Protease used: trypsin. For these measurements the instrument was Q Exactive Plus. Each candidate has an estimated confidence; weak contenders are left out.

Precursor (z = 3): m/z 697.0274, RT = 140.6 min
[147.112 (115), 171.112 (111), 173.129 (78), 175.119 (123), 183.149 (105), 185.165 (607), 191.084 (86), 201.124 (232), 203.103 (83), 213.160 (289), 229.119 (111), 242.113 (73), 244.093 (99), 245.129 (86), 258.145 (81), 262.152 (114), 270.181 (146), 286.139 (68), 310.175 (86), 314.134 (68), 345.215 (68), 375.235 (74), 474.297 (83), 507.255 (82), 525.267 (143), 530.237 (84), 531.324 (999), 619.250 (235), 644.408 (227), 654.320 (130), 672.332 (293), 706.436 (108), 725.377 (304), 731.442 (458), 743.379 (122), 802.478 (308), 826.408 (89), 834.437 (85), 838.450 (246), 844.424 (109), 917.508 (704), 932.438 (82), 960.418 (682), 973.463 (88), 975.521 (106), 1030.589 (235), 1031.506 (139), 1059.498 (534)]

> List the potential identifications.
SMERDPPFVLDASLGVISR
Estimated confidence: 99%

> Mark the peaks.
y1 = 175.119 | y2 = 262.152 | y3 = 375.235 | y5 = 531.324 | y6 = 644.408 | y7 = 731.442 | y8 = 802.478 | y9 = 917.508 | y10 = 1030.589 | b5 = 619.250 | b8 = 960.418 | b9 = 1059.498 | a2 = 191.084 | internal LG = 171.112 | internal SL-CO = 173.129 | internal VL-CO = 185.165 | internal SL = 201.124 | internal VL = 213.160 | internal LD = 229.119 | internal PF = 245.129 | internal SLG = 258.145 | internal LGV = 270.181

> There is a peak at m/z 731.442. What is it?
The signal at m/z 731.442 corresponds to y7, namely the last 7 residues (SLGVISR), charge 1+.

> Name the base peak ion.
At m/z 531.324: y5, corresponding to the last 5 residues (GVISR), charge 1+.

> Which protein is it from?
Phosphatidylinositol-3,5-bisphosphate 3-phosphatase MTMR2 (Mtmr2, Q9Z2D1), residues 116 to 134.